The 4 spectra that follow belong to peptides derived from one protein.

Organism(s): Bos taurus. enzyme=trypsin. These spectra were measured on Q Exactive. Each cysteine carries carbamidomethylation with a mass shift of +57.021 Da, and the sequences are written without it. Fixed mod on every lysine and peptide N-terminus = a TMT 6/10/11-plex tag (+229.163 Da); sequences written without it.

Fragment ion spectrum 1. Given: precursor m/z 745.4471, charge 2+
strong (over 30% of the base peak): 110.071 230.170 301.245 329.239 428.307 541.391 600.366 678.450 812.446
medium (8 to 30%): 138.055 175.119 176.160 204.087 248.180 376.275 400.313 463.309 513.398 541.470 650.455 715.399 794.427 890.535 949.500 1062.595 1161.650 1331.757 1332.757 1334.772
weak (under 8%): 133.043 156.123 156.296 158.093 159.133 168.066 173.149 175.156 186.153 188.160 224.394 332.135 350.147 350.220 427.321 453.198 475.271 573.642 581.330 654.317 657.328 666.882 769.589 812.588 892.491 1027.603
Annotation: {"376.28": "y1 +K", "463.31": "y2 +S", "600.37": "y3 +H", "715.40": "y4 +D", "812.45": "y5 +P", "949.50": "y6 +H", "1062.60": "y7 +L", "1161.65": "y8 +V", "581.33": "y8++", "329.24": "b1 +V", "428.31": "b2 +V", "541.39": "b3 +L", "678.45": "b4 +H", "890.54": "b6 +PD", "1027.60": "b7 +H", "794.43": "y5-H2O", "301.25": "a1", "400.31": "a2", "513.40": "a3", "650.46": "a4", "350.15": "internal HPD", "350.22": "internal VLH", "110.07": "imm H", "230.17": "cleaved tag"}
Suggested sequence: VVLHPDHSK
P(correct): 99%
Alternatives: none

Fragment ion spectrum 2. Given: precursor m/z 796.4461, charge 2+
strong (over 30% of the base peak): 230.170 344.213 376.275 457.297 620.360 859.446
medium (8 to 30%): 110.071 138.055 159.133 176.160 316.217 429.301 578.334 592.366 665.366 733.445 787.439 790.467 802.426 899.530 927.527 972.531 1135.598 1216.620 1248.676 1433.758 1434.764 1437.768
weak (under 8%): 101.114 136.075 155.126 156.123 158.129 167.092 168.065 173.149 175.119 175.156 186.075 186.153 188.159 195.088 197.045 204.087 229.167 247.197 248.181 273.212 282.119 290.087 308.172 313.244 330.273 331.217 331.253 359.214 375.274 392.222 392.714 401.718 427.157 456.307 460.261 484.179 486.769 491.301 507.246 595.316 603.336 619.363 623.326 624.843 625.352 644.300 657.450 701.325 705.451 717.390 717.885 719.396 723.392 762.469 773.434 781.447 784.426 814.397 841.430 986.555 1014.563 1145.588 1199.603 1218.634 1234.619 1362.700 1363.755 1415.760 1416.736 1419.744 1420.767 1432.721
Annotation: {"376.28": "y1 +K", "491.30": "y2 +D", "578.33": "y3 +S", "665.37": "y4 +S", "802.43": "y5 +H", "401.72": "y5++", "859.45": "y6 +G", "972.53": "y7 +L", "486.77": "y7++", "1135.60": "y8 +Y", "1248.68": "y9 +L", "624.84": "y9++", "344.21": "b1 +N", "457.30": "b2 +L", "620.36": "b3 +Y", "733.45": "b4 +L", "790.47": "b5 +G", "927.53": "b6 +H", "1014.56": "b7 +S", "1216.62": "b9 +SD", "392.71": "y5-H2O++", "841.43": "y6-H2O", "603.34": "b3-NH3", "773.43": "b5-NH3", "316.22": "a1", "429.30": "a2", "592.37": "a3", "705.45": "a4", "762.47": "a5", "899.53": "a6", "986.56": "a7", "787.44": "precursor-H2O++", "167.09": "internal GH-CO", "195.09": "internal GH", "282.12": "internal GHS", "308.17": "internal LGH", "427.16": "internal HSSD", "110.07": "imm H", "136.08": "imm Y", "230.17": "cleaved tag"}
Suggested sequence: NLYLGHSSDK
P(correct): 99%
Alternatives: none

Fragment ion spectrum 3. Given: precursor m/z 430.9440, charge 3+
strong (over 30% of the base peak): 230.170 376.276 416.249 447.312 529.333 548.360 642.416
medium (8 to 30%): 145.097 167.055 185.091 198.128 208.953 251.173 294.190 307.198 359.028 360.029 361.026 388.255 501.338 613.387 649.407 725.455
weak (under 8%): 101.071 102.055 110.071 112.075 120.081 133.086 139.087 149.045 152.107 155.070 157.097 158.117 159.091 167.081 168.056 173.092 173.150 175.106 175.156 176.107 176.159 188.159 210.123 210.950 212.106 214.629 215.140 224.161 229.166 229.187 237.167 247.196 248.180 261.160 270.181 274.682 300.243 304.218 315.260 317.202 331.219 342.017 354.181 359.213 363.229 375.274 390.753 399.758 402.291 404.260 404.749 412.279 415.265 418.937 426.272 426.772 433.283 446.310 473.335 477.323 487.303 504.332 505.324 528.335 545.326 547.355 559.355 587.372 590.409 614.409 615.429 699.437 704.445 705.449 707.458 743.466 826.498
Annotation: {"376.28": "y1 +K", "447.31": "y2 +A", "224.16": "y2++", "548.36": "y3 +T", "274.68": "y3++", "649.41": "y4 +T", "416.25": "b1 +W", "529.33": "b2 +L", "642.42": "b3 +L", "743.47": "b4 +T", "725.46": "b4-H2O", "826.50": "b5-H2O", "388.26": "a1", "501.34": "a2", "145.10": "internal TA-CO", "173.09": "internal TA", "215.14": "internal LT", "159.09": "imm W", "230.17": "cleaved tag"}
Suggested sequence: WLLTTAK
P(correct): 99%
Alternatives: none

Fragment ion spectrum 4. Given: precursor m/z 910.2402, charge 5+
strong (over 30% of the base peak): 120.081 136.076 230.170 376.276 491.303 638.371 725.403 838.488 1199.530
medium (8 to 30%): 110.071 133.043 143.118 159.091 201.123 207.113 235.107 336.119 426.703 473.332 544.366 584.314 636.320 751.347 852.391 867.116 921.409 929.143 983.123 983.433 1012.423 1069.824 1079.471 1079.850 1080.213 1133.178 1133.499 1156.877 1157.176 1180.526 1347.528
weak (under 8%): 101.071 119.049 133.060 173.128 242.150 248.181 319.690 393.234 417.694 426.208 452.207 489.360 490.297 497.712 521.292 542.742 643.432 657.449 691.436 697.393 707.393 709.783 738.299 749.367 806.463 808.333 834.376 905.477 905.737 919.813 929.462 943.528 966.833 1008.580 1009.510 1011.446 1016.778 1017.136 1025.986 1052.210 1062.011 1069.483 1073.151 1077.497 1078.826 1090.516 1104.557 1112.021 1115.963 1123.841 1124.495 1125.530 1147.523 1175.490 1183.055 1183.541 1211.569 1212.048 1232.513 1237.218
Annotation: {"376.28": "y1 +K", "491.30": "y2 +D", "638.37": "y3 +F", "319.69": "y3++", "725.40": "y4 +S", "838.49": "y5 +L", "1008.58": "y7 +GI", "393.23": "b1 +Y", "521.29": "b2 +Q", "636.32": "b3 +D", "751.35": "b4 +D", "852.39": "b5 +T", "1012.42": "b6 +C", "1175.49": "b7 +Y", "1232.51": "b8 +G", "1347.53": "b9 +D", "1115.96": "b18++", "983.12": "b22+++", "1016.78": "b23+++ +T", "1078.83": "b24+++ +W", "1133.18": "b25+++ +Y", "1180.53": "b27+++ +AA", "1199.53": "b28+++ +G", "1237.22": "b29+++ +I", "707.39": "y4-H2O", "834.38": "b5-H2O", "173.13": "internal LS-CO", "201.12": "internal LS", "207.11": "internal YA-CO", "235.11": "internal YA", "242.15": "internal AGI", "336.12": "internal YGD", "101.07": "imm Q", "110.07": "imm H", "120.08": "imm F", "133.04": "imm C(cam)", "136.08": "imm Y", "159.09": "imm W", "230.17": "cleaved tag"}
Suggested sequence: YQDDTCYGDAGSAFVVHDKEDDTWYAAGILSFDK
P(correct): 99%
Alternatives: none

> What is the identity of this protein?
Haptoglobin (HP, Q2TBU0).

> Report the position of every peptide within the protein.
WLLTTAK (191-197), NLYLGHSSDK (198-207), VVLHPDHSK (231-239), YQDDTCYGDAGSAFVVHDKEDDTWYAAGILSFDK (341-374).

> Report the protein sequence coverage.
15% coverage, from 60 of 401 residues.